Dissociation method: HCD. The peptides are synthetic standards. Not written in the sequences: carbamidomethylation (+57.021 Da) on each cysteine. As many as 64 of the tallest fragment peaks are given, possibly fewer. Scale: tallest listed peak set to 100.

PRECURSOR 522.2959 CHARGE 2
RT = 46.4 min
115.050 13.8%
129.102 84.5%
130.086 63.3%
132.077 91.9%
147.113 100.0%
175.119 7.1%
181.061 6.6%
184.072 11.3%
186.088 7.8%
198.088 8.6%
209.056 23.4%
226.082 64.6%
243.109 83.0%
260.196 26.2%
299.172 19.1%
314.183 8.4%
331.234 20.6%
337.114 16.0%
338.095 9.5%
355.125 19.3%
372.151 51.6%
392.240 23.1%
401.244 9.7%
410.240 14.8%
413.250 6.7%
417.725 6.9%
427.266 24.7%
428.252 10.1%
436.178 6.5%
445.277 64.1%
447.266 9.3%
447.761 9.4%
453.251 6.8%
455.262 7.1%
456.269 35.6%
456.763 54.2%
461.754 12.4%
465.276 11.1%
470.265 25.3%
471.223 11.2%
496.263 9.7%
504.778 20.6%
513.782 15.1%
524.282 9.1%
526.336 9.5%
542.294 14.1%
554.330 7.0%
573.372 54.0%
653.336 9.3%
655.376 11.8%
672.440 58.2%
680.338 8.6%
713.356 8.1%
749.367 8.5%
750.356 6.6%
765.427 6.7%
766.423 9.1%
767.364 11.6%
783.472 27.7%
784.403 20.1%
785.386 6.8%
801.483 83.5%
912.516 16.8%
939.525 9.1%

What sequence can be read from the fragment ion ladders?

The precursor ion (m/z 522.2959, charge 2+) has a neutral mass of 1042.577 Da.

y fragments, read from the C-terminus, starting with one water and one proton (19.018):
y1 147.113: +128.095 = K
y2 260.196: +113.083 = L/I
y3 331.234: +71.038 = A
y4 445.277: +114.043 = N
y5 573.372: +128.095 = K
y6 672.440: +99.068 = V
y7 801.483: +129.043 = E
What remains between the final y ion and the whole peptide (MH+)? 242.10 = possibly N + Q

b ladder (N-terminus first), start = proton (1.007):
b2 243.109: +242.102 = possibly N + Q
b3 372.151: +129.042 = E
b4 471.223: +99.072 = V
b6 713.356: +242.133 = possibly E + L/I, or K + N
Delta (MH+ - H2O - last b): 312.22 = a gap consistent with R + R

What the steps support is [242.102 Da]EVKNALK; they leave the rest open. Each L may be isoleucine.

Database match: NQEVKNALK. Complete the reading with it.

NQ accounts for the 242.102 gap (calc. 242.102).
Peptide mass: 1042.577 Da (calculated).

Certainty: secure
Interpreted peaks: 129.102 y1-H2O | 130.086 y1-NH3 | 147.113 y1 | 186.088 NA internal | 226.082 b2-NH3 | 243.109 b2 | 260.196 y2 | 299.172 NAL internal | 314.183 KNA internal | 331.234 y3 | 355.125 b3-NH3 | 372.151 b3 | 392.240 y7-H2O++ | 401.244 y7++ | 413.250 VKNA internal | 427.266 y4-H2O | 428.252 y4-NH3 | 445.277 y4 | 456.269 y8-H2O++ | 456.763 y8-NH3++ | 465.276 y8++ | 471.223 b4 | 513.782 precursor-NH3++ | 573.372 y5 | 672.440 y6 | 713.356 b6 | 767.364 b7-NH3 | 783.472 y7-H2O | 801.483 y7 | 912.516 y8-NH3